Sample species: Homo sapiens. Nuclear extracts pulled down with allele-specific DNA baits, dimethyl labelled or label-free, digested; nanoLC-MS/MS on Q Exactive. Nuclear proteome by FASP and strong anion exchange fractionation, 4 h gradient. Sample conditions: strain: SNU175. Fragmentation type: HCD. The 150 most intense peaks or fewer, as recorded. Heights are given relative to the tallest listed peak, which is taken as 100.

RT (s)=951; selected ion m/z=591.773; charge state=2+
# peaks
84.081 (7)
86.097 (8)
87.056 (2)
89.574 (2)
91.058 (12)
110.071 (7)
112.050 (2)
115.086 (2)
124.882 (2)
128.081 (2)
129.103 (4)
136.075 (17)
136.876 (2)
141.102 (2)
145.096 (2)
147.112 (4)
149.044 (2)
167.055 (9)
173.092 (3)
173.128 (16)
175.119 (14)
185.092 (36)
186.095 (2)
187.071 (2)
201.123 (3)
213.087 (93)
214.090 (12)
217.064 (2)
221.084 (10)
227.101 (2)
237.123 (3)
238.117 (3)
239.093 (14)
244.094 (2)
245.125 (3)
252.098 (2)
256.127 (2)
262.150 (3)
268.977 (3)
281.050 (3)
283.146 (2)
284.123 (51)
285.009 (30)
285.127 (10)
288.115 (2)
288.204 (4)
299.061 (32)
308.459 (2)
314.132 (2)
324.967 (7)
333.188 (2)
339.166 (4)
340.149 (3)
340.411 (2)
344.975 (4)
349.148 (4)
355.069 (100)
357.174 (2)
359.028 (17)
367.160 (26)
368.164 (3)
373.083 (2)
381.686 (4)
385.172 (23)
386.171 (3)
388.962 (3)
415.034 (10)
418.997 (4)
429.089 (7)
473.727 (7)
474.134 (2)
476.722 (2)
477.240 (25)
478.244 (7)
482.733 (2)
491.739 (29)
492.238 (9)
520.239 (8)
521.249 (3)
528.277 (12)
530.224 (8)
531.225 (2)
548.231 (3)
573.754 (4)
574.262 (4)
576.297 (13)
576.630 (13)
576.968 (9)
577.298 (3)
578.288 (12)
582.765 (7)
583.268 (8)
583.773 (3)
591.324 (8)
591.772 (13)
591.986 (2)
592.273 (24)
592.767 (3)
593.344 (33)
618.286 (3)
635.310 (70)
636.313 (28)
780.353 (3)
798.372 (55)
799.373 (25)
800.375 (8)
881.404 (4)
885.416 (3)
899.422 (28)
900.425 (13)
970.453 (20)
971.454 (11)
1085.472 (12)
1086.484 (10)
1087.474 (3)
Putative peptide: PDATYGTGSASR
Confidence: very high
Close rivals: none close
Mods: none
Molecular formula: C48H75N15O20
Calculated mass: 1181.5313 Da
Explained intensity: 55%
Cleavages seen: 10 of 11
From protein: Thyroid hormone receptor-associated protein 3 (THRAP3, Q9Y2W1)
Organism: Homo sapiens
Neutral mass: 1181.531 Da
Assignments: 213.087: b2, 635.310: y7, 798.372: y8, 284.123: b3, 185.092: a2, 636.313: y7 iso1, 899.422: y9, 367.160: b4-18, 799.373: y8 iso1, 477.240: y5, 385.172: b4, 970.453: y10, 136.075: imm(Y), 175.119: y1, 591.772: p^2, 900.425: y9 iso1, 214.090: b2 iso1, 578.288: y6, 1085.472: y11, 971.454: y10 iso1, 285.127: b3 iso1, 1086.484: y11 iso1, 583.268: p-18^2 iso1, 530.224: b5-18, 520.239: a5, 800.375: y8 iso2, 582.765: p-18^2, 478.244: y5 iso1, 881.404: y9-18, 618.286: y7-17, 368.164: b4-18 iso1, 780.353: y8-18, 262.150: y2, 245.125: y2-17, 548.231: b5, 173.092: AT internal, 583.773: p-18^2 iso2, 333.188: y3, 256.127: a3, 186.095: a2 iso1, 531.225: b5-18 iso1, 187.071: DA internal, 476.722: y10-18^2, 357.174: a4, 145.096: AT-28 internal